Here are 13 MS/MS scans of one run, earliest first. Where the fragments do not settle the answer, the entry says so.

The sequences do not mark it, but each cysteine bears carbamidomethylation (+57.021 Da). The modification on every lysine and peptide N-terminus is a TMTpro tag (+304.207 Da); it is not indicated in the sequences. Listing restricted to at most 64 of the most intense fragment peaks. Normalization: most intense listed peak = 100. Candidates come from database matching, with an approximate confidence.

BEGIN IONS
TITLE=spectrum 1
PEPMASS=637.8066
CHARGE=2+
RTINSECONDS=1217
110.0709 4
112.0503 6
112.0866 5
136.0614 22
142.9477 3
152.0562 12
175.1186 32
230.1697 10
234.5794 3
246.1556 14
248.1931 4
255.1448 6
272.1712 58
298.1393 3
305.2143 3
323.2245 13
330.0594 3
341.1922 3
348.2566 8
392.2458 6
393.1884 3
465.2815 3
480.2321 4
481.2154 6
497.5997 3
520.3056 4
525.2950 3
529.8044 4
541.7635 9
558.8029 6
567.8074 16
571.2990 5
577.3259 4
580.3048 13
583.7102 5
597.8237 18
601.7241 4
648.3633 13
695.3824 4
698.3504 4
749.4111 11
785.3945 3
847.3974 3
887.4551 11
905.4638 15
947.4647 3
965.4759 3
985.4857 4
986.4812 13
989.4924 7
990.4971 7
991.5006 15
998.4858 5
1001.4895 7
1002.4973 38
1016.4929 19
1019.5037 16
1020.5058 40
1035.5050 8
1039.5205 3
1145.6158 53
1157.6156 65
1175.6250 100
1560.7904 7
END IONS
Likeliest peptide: SQGATSS(+79.97)PR (confidence 0.95)
Ion assignments:
m/z 112.0866: imm(R-NH3)
m/z 175.1186: y1
m/z 255.1448: y2-NH3
m/z 272.1712: y2
m/z 305.2143: cleaved tag
m/z 341.1922: y3-H3PO4
m/z 392.2458: b1
m/z 520.3056: b2
m/z 577.3259: b3
m/z 648.3633: b4
m/z 749.4111: b5
m/z 785.3945: y8-H3PO4
m/z 905.4638: b7-H3PO4

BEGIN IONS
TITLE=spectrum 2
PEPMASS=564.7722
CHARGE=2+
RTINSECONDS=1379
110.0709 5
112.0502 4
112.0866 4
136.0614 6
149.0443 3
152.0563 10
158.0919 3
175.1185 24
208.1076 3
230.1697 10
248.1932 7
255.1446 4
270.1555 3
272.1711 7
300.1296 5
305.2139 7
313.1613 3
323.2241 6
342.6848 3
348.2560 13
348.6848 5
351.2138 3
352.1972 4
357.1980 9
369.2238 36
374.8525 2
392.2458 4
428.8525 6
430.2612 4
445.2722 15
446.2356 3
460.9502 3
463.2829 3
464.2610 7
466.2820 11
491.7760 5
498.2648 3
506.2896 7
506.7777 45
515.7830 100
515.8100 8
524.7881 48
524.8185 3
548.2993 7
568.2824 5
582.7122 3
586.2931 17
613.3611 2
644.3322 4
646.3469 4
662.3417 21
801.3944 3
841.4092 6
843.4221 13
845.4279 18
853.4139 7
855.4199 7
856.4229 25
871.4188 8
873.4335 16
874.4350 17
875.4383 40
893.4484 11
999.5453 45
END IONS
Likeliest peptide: SNSS(+79.97)PPR (confidence 0.90); SNS(+79.97)SPPR (confidence 0.05)
The fragments leave the site open.
Ion assignments for the first candidate:
m/z 112.0866: imm(R-NH3)
m/z 158.0919: y1-NH3
m/z 175.1185: y1
m/z 255.1446: y2-NH3
m/z 272.1711: y2
m/z 305.2139: cleaved tag
m/z 351.2138: y3-H2O
m/z 352.1972: y3-NH3
m/z 369.2238: y3
m/z 392.2458: b1
m/z 506.2896: b2
m/z 515.7830: parent-H3PO4++
m/z 662.3417: b4-H3PO4

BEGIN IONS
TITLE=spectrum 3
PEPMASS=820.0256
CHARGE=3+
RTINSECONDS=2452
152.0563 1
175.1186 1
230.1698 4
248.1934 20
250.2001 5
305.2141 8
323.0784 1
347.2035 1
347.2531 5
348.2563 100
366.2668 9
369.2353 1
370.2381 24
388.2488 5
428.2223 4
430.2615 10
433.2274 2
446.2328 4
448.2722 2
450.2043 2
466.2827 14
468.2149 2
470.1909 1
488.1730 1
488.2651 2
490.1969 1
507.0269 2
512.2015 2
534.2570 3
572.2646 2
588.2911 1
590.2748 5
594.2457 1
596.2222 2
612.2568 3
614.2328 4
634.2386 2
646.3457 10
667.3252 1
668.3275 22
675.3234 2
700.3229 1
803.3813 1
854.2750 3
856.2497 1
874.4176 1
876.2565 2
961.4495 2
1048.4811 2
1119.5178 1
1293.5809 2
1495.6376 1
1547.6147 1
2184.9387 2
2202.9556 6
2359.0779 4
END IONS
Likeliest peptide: RYS(+79.97)GDSDSSASSAQSGPMGAR (confidence 0.90)
Ion assignments:
m/z 175.1186: y1
m/z 305.2141: cleaved tag
m/z 347.2035: b3-H3PO4++
m/z 433.2274: b5-H3PO4++
m/z 534.2570: b7-H3PO4++
m/z 588.2911: y6
m/z 675.3234: y7
m/z 700.3229: b11-H3PO4++
m/z 803.3813: y8
m/z 874.4176: y9
m/z 961.4495: y10
m/z 1048.4811: y11
m/z 1119.5178: y12
m/z 1293.5809: y14
m/z 1495.6376: y16

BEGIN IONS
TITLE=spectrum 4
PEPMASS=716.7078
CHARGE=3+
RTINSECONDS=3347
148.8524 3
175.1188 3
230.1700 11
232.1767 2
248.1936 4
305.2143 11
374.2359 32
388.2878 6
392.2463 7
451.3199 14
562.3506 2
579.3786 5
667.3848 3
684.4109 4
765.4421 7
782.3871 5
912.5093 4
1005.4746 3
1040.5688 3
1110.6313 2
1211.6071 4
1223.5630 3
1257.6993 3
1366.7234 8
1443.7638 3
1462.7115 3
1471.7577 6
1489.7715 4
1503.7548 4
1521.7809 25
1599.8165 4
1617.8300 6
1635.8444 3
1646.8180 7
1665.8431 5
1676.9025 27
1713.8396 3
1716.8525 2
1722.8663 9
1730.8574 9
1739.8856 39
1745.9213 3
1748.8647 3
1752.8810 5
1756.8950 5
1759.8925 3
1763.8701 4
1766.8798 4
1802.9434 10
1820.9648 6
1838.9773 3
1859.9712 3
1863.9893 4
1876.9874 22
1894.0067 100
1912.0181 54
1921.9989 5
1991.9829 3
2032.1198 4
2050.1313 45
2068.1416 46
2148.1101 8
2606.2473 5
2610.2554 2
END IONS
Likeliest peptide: S(+79.97)PGRPTQGAFGEQK (confidence 0.90)
Ion assignments:
m/z 305.2143: cleaved tag
m/z 451.3199: y1
m/z 562.3506: y2-NH3
m/z 579.3786: y2
m/z 684.4109: b4-H3PO4
m/z 765.4421: y4
m/z 782.3871: b4
m/z 912.5093: y5
m/z 1040.5688: y7
m/z 1366.7234: y10
m/z 1471.7577: b12-H3PO4
m/z 1599.8165: b13-H3PO4
m/z 1676.9025: y13
m/z 2148.1101: parent

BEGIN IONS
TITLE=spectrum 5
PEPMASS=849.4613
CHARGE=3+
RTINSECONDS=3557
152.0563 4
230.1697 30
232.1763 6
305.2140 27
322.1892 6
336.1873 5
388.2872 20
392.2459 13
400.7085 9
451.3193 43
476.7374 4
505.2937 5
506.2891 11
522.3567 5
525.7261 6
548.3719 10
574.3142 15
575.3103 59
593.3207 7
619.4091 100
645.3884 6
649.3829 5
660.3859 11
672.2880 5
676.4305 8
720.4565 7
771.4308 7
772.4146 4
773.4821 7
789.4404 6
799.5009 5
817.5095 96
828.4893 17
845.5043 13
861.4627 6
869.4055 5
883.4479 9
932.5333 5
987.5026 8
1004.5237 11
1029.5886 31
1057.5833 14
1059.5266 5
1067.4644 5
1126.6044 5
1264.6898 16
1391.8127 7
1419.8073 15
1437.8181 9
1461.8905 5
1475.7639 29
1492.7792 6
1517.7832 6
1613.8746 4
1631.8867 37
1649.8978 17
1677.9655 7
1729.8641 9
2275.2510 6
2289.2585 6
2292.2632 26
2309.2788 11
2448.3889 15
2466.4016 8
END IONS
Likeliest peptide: SNS(+79.97)PVSEKPDPTPAK (confidence 0.90); SNSPVS(+79.97)EKPDPTPAK (confidence 0.05)
The fragments leave the site open.
Ion assignments for the first candidate:
m/z 305.2140: cleaved tag
m/z 392.2459: b1
m/z 451.3193: y1
m/z 506.2891: b2
m/z 522.3567: y2
m/z 575.3103: b3-H3PO4
m/z 619.4091: y3
m/z 645.3884: internal-KPD
m/z 649.3829: internal-SEK
m/z 720.4565: y4
m/z 771.4308: b5-H3PO4
m/z 799.5009: y5-H2O
m/z 817.5095: y5
m/z 845.5043: internal-PVSEK
m/z 869.4055: b5
m/z 932.5333: y6
m/z 987.5026: b7-H3PO4
m/z 1029.5886: y7
m/z 1067.4644: b7-H2O
m/z 1419.8073: b8-H3PO4
m/z 1461.8905: y8
m/z 1517.7832: b8
m/z 1631.8867: b10-H3PO4
m/z 1677.9655: y10
m/z 1729.8641: b10

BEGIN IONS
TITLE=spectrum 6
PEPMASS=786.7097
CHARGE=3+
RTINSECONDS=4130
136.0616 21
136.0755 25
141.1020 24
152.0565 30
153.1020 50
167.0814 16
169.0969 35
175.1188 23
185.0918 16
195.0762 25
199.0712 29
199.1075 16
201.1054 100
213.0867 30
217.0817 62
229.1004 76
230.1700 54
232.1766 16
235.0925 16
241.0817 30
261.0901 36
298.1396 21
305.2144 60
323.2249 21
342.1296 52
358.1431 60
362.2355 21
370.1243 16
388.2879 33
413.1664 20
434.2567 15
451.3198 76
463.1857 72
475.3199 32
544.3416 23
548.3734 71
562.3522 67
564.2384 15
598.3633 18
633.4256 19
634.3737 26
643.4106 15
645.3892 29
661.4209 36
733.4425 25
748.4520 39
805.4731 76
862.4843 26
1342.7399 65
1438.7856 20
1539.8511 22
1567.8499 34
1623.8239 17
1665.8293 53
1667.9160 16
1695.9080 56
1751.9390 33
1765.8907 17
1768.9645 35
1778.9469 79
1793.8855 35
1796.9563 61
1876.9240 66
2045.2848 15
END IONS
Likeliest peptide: ETVVESQSSQS(+79.97)PS(+79.97)PK (confidence 0.30); ETVVES(+79.97)QSSQS(+79.97)PSPK (confidence 0.15); ETVVES(+79.97)QSSQSPS(+79.97)PK (confidence 0.15); ETVVESQSS(+79.97)QSPS(+79.97)PK (confidence 0.05); something else (confidence 0.35)
The fragments leave the site open.
Ion assignments for the first candidate:
m/z 305.2144: cleaved tag
m/z 434.2567: b1
m/z 451.3198: y1
m/z 548.3734: y2
m/z 634.3737: b3
m/z 733.4425: b4
m/z 862.4843: b5

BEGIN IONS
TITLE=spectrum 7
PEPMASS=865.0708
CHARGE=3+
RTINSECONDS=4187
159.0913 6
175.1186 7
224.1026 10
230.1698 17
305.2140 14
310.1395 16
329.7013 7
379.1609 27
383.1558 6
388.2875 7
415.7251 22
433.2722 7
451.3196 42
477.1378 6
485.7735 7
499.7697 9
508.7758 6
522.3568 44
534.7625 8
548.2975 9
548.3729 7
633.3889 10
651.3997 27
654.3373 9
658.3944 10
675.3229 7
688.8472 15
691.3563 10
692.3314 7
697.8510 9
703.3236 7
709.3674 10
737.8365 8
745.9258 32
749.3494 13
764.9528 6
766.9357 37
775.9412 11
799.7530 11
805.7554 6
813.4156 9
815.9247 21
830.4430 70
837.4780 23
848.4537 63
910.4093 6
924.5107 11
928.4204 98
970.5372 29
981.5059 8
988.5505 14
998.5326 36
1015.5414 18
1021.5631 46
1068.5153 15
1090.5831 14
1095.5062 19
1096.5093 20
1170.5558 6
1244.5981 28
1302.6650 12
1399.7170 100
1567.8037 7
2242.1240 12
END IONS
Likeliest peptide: QRS(+79.97)GDPAPPDS(+79.97)PSWEAK (confidence 0.99)
Ion assignments:
m/z 159.0913: imm(W)
m/z 305.2140: cleaved tag
m/z 310.1395: internal-PPD
m/z 329.7013: b3-H3PO4++
m/z 415.7251: b5-H3PO4++
m/z 433.2722: b1
m/z 451.3196: y1
m/z 477.1378: internal-PPDS(+79.97)
m/z 499.7697: b7-H3PO4++
m/z 522.3568: y2
m/z 548.2975: b8-H3PO4++
m/z 633.3889: y3-H2O
m/z 651.3997: y3
m/z 654.3373: b10-H3PO4++
m/z 658.3944: b3-H3PO4
m/z 703.3236: b10++
m/z 737.8365: b11-H3PO4++
m/z 749.3494: y10++
m/z 830.4430: b5-H3PO4
m/z 837.4780: y4
m/z 910.4093: b5-H2O
m/z 924.5107: y5
m/z 928.4204: b5
m/z 998.5326: b7-H3PO4
m/z 1021.5631: y6
m/z 1068.5153: a7
m/z 1090.5831: y7-H3PO4
m/z 1096.5093: b7
m/z 1170.5558: y7-H2O
m/z 1302.6650: y9-H3PO4
m/z 1399.7170: y10-H3PO4
m/z 1567.8037: y12-H3PO4

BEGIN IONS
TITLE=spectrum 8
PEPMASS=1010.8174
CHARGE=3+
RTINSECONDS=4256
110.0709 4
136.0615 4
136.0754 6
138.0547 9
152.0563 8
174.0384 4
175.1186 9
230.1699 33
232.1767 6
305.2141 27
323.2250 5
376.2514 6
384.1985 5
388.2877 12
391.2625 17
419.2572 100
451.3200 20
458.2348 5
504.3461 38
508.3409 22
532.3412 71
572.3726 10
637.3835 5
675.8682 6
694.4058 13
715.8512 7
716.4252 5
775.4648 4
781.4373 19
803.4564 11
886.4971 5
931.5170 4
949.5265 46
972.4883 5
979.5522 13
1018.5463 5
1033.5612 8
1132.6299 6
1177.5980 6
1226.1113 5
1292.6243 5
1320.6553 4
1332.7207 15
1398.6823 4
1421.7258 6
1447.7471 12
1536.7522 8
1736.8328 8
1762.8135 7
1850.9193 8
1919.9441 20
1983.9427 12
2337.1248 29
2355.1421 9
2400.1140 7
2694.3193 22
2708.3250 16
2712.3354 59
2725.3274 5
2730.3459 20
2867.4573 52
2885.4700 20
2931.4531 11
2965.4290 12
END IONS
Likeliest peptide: NLPSSM(+15.99)FVSSDDASRS(+79.97)PASGEGK (confidence 0.95)
Ion assignments:
m/z 305.2141: cleaved tag
m/z 391.2625: a1
m/z 419.2572: b1
m/z 451.3200: y1
m/z 504.3461: a2
m/z 508.3409: y2
m/z 532.3412: b2
m/z 637.3835: y3
m/z 694.4058: y4
m/z 715.8512: y11++
m/z 716.4252: b4
m/z 775.4648: a5
m/z 781.4373: y5
m/z 803.4564: b5
m/z 886.4971: b6-CH4SO
m/z 931.5170: y7-H2O
m/z 949.5265: y7
m/z 1018.5463: y8-H3PO4
m/z 1033.5612: b7-CH4SO
m/z 1132.6299: b8-CH4SO
m/z 1332.7207: y11-H3PO4
m/z 1421.7258: b11-CH4SO
m/z 1447.7471: y12-H3PO4
m/z 1536.7522: b12-CH4SO
m/z 1736.8328: y15-H3PO4
m/z 1850.9193: b15-CH4SO
m/z 1983.9427: b16-H3PO4

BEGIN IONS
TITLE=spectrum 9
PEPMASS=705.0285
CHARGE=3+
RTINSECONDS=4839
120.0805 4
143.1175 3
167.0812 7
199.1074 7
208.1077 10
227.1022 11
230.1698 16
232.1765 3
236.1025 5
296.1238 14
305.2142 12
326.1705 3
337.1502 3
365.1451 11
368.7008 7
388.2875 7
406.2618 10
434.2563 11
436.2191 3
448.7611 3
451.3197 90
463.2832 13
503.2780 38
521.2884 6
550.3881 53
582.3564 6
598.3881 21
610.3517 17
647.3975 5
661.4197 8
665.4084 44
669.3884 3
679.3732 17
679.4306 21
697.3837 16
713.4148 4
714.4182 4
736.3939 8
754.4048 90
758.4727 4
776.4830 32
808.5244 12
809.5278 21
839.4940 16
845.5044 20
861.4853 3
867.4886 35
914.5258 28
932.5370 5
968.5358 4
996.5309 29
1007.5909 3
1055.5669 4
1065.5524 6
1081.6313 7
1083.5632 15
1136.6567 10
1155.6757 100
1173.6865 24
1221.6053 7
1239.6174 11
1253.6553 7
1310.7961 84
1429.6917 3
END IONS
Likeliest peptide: ESTNIFSPSDS(+79.97)LK (confidence 0.45); ESTNIFSPS(+79.97)DSLK (confidence 0.45)
The fragments leave the site open.
Ion assignments for the first candidate:
m/z 120.0805: imm(F)
m/z 305.2142: cleaved tag
m/z 406.2618: a1
m/z 434.2563: b1
m/z 451.3197: y1
m/z 503.2780: b2-H2O
m/z 521.2884: b2
m/z 697.3837: y10-H3PO4++
m/z 932.5370: y6-H3PO4
m/z 968.5358: a6
m/z 996.5309: b6
m/z 1055.5669: a7
m/z 1065.5524: b7-H2O
m/z 1083.5632: b7

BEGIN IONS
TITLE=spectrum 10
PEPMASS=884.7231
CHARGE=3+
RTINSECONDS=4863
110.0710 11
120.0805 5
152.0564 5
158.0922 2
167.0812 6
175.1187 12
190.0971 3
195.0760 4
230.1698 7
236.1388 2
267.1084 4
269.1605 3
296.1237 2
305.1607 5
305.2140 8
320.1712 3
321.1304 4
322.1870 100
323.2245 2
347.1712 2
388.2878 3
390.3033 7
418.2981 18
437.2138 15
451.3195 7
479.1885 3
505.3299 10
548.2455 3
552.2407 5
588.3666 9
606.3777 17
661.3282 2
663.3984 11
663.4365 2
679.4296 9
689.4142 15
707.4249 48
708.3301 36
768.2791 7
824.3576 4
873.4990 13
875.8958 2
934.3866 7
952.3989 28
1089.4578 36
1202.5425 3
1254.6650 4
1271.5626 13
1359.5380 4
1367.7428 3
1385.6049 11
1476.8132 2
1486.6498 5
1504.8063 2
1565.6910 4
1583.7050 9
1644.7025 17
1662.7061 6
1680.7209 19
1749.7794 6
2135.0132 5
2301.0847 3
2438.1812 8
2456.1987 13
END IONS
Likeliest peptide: LSTTPS(+79.97)PTNS(+79.97)LHEDGVDDFR (confidence 0.98)
Ion assignments:
m/z 110.0710: imm(H)
m/z 120.0805: imm(F)
m/z 158.0922: y1-NH3
m/z 175.1187: y1
m/z 267.1084: internal-HE
m/z 305.1607: y2-NH3
m/z 305.2140: cleaved tag
m/z 322.1870: y2
m/z 390.3033: a1
m/z 418.2981: b1
m/z 437.2138: y3
m/z 505.3299: b2
m/z 552.2407: y4
m/z 588.3666: b3-H2O
m/z 606.3777: b3
m/z 679.4296: a4
m/z 689.4142: b4-H2O
m/z 707.4249: b4
m/z 708.3301: y6
m/z 873.4990: b6-H3PO4
m/z 934.3866: y8-H2O
m/z 952.3989: y8
m/z 1089.4578: y9
m/z 1202.5425: y10
m/z 1271.5626: y11-H3PO4
m/z 1385.6049: y12-H3PO4
m/z 1486.6498: y13-H3PO4
m/z 1583.7050: y14-H3PO4

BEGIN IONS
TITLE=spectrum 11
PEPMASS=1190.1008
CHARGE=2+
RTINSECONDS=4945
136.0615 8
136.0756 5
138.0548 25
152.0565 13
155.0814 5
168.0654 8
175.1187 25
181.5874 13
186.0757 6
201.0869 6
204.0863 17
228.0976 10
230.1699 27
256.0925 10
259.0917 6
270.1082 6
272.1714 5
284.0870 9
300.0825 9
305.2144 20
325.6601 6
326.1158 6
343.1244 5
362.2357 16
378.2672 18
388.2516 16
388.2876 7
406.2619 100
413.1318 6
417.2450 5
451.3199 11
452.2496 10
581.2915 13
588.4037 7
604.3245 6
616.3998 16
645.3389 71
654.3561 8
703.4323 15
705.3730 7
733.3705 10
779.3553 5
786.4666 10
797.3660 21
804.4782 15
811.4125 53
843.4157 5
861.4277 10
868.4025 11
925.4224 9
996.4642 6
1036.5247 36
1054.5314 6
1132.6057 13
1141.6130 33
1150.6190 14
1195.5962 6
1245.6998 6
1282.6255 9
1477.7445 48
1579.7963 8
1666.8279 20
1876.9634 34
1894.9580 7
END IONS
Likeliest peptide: TPISTPVSGTPQPS(+79.97)PMIER (confidence 0.99)
Ion assignments:
m/z 175.1187: y1
m/z 305.2144: cleaved tag
m/z 378.2672: a1
m/z 406.2619: b1
m/z 417.2450: y3
m/z 588.4037: a3
m/z 616.3998: b3
m/z 645.3389: y5
m/z 703.4323: b4
m/z 779.3553: y14-H2O++
m/z 786.4666: b5-H2O
m/z 804.4782: b5
m/z 811.4125: y7-H3PO4
m/z 1036.5247: y9-H3PO4
m/z 1245.6998: b10
m/z 1477.7445: y14-H3PO4

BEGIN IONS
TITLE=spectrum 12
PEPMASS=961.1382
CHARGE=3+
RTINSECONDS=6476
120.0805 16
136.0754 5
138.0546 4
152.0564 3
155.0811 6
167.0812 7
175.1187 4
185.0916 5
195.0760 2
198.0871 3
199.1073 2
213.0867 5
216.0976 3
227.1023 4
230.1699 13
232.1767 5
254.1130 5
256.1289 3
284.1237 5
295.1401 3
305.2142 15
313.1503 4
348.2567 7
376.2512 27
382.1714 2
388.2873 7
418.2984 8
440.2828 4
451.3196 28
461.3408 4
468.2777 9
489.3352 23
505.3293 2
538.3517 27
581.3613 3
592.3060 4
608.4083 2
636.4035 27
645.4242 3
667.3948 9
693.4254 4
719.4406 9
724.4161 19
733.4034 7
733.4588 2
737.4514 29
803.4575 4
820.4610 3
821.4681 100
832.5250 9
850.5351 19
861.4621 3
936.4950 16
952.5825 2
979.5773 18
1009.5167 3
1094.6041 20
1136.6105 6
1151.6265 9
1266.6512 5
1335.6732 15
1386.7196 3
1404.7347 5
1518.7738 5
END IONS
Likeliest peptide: ALFTLEDGDS(+79.97)PSQSLDPGESK (confidence 0.90); ALFTLEDGDSPS(+79.97)QSLDPGESK (confidence 0.05)
The fragments leave the site open.
Ion assignments for the first candidate:
m/z 120.0805: imm(F)
m/z 155.0811: internal-PG
m/z 167.0812: internal-PS-H2O
m/z 185.0916: internal-PS
m/z 198.0871: internal-SQ-H2O
m/z 213.0867: internal-DP
m/z 216.0976: internal-SQ
m/z 284.1237: internal-PGE
m/z 295.1401: internal-PSQ-H2O
m/z 305.2142: cleaved tag
m/z 313.1503: internal-PSQ
m/z 348.2567: a1
m/z 376.2512: b1
m/z 451.3196: y1
m/z 461.3408: a2
m/z 489.3352: b2
m/z 538.3517: y2
m/z 608.4083: a3
m/z 636.4035: b3
m/z 667.3948: y3
m/z 719.4406: b4-H2O
m/z 724.4161: y4
m/z 737.4514: b4
m/z 803.4575: y5-H2O
m/z 821.4681: y5
m/z 832.5250: b5-H2O
m/z 850.5351: b5
m/z 936.4950: y6
m/z 979.5773: b6
m/z 1094.6041: b7
m/z 1136.6105: y8
m/z 1151.6265: b8
m/z 1266.6512: b9
m/z 1335.6732: b10-H3PO4

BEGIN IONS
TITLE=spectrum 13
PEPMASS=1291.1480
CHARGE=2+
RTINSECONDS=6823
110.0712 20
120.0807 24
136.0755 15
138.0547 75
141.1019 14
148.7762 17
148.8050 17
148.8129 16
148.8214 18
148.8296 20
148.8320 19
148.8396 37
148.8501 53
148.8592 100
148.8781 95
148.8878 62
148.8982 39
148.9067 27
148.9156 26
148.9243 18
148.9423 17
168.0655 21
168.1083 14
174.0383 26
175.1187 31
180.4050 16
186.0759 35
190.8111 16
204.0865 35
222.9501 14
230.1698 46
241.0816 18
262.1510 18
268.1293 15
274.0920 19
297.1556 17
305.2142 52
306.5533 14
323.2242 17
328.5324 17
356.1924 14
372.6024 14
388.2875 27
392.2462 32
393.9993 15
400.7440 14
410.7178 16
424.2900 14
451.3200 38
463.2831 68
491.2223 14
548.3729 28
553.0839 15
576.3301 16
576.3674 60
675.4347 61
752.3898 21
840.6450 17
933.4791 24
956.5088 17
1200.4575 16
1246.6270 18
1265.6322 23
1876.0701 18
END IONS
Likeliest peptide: SALVT(+79.97)SSSSLPSFPSTLSWSR (confidence 0.25); SALVTS(+79.97)SSSLPSFPSTLSWSR (confidence 0.25); SALVTSSSSLPS(+79.97)FPSTLSWSR (confidence 0.10); SALVTSS(+79.97)SSLPSFPSTLSWSR (confidence 0.10); something else (confidence 0.30)
The fragments leave the site open.
Ion assignments for the first candidate:
m/z 120.0807: imm(F)
m/z 175.1187: y1
m/z 262.1510: y2
m/z 305.2142: cleaved tag
m/z 392.2462: b1
m/z 463.2831: b2
m/z 548.3729: a3
m/z 576.3674: b3
m/z 675.4347: b4
m/z 933.4791: y8
m/z 1246.6270: y11-H2O

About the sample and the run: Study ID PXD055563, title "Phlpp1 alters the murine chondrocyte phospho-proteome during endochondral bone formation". Sample origin: Mus musculus. Sample details: material: chondrocytes; extract: phosphopeptide enriched (Fe-NTA); fraction: 09. Enzymatic digestion was performed using trypsin. Instrument: Orbitrap Fusion Lumos.